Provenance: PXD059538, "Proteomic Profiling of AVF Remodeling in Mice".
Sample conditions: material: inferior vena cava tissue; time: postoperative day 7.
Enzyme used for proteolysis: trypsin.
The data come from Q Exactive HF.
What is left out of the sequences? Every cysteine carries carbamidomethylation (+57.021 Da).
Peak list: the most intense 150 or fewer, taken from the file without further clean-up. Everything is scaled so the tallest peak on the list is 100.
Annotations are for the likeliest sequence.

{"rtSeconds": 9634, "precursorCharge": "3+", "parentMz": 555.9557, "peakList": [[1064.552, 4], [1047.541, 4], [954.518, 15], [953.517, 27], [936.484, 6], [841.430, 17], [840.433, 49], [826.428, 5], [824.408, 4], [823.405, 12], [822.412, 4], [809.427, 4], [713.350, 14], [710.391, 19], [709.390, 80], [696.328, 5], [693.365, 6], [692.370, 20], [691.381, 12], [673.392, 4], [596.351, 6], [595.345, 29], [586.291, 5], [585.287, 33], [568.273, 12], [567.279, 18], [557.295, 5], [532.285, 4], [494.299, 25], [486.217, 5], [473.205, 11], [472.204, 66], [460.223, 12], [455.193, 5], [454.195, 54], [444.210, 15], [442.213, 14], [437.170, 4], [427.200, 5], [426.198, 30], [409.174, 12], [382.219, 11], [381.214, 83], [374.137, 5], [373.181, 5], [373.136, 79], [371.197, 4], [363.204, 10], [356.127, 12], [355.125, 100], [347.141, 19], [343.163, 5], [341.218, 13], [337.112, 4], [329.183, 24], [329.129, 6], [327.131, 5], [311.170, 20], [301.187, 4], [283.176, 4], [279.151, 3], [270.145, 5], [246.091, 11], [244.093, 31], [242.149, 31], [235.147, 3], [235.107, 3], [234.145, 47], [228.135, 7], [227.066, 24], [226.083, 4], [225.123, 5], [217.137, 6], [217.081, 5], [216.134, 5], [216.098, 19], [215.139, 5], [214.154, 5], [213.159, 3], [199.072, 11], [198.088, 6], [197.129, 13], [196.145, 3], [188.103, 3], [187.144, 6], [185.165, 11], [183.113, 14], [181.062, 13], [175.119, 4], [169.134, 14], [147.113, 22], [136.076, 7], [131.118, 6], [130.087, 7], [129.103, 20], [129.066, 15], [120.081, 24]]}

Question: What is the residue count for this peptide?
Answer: Length: 14 residues.

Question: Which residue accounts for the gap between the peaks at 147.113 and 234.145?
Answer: The gap is 87.032, which matches serine (S), residue mass 87.032.

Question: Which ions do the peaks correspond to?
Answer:
y1	147.113
y2	234.145
y3	381.214
y4	494.299
y5	595.345
y6	709.390
y7	840.433
y8	953.517
b3	373.136
b4	472.204
b5	585.287
b6	713.350
b7	826.428
y1-H2O	129.103
y1-NH3	130.087
y2-H2O	216.134
y3-H2O	363.204
y6-H2O	691.381
y7-H2O	822.412
y7-NH3	823.405
y8-NH3	936.484
y9-NH3	1064.552
y9-H2O(2+)	532.285
b2-H2O	227.066
b3-H2O	355.125
b4-H2O	454.195
b5-H2O	567.279
b6-NH3	696.328
a2	217.081
a4	444.210
a5	557.295
int(VI-CO)	185.165
int(TI-CO)	187.144
int(NT-CO)	188.103
int(TI-H2O)	197.129
int(NT-H2O)	198.088
int(VI)	213.159
int(IQ-CO)	214.154
int(TI)	215.139
int(NT)	216.098
int(QV)	228.135
int(FS)	235.107
int(IQ)	242.149
int(DQ)	244.093
int(MN)	246.091
int(NTI-H2O)	311.170
int(MNT-H2O)	329.129
int(NTI)	329.183
int(QVI)	341.218
int(DQV)	343.163
int(MNT)	347.141
int(LMNT)	460.223
F immonium	120.081
y2 M+1	235.147
b3-H2O M+1	356.127
b3 M+1	374.137
y3 M+1	382.219
b4 M+1	473.205
b5 M+1	586.291
y5 M+1	596.351
y6 M+1	710.391
y7-NH3 M+1	824.408
y7 M+1	841.430
y8 M+1	954.518

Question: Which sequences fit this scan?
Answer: {"EDQVIQLMNTIFSK": "99%"}